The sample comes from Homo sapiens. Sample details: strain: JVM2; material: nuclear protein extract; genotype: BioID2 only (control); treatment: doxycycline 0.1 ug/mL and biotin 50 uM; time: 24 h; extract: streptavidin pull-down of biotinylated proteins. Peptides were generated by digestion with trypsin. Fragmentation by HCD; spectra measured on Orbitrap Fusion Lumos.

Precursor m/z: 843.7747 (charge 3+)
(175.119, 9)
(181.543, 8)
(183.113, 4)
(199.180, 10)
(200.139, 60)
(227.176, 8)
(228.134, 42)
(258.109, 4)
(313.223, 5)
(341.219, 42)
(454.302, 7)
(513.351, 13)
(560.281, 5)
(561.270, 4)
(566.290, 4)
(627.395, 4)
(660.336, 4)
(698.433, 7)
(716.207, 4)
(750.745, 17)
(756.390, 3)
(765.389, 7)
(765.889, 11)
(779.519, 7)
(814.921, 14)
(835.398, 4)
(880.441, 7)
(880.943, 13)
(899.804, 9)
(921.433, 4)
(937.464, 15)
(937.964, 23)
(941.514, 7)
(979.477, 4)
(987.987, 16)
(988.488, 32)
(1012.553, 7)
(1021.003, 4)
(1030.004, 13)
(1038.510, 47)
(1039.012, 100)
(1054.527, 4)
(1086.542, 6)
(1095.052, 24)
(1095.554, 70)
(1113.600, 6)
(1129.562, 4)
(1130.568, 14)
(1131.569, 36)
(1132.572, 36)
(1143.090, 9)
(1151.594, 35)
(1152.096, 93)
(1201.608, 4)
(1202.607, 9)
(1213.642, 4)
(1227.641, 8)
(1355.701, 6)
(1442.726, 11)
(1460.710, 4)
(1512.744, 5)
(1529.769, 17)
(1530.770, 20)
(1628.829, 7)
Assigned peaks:
175.12,y1
513.35,y4
627.40,y5
698.43,y6
941.51,y8
1012.55,y9
1113.60,y10
1227.64,y11
1355.70,y12
1442.73,y13
1529.77,y14
765.39,y14^2+
1628.83,y15
814.92,y15^2+
880.44,y16^2+
937.46,y17^2+
987.99,y18^2+
1038.51,y19^2+
1095.05,y20^2+
1151.59,y21^2+
228.13,b2
341.22,b3
454.30,b4
1512.74,y14-NH3
979.48,y18-NH3^2+
1030.00,y19-NH3^2+
1086.54,y20-NH3^2+
1143.09,y21-NH3^2+
200.14,a2
313.22,a3
199.18,IL-CO internal
227.18,IL internal
765.89,y14^2+ iso1
880.94,y16^2+ iso1
937.96,y17^2+ iso1
988.49,y18^2+ iso1
1039.01,y19^2+ iso1
1152.10,y21^2+ iso1
1530.77,y14 iso1
Peptide: NILITTNMVSSQNTANEANPLKR
Probability correct: 0.99
Mods: none
Mass error: +0.2 ppm
Cleavages seen: 18 of 22
Protein match: Transcription initiation factor TFIID subunit 9B (TAF9B, Q9HBM6)
Species: Homo sapiens
Measured neutral mass: 2528.302 Da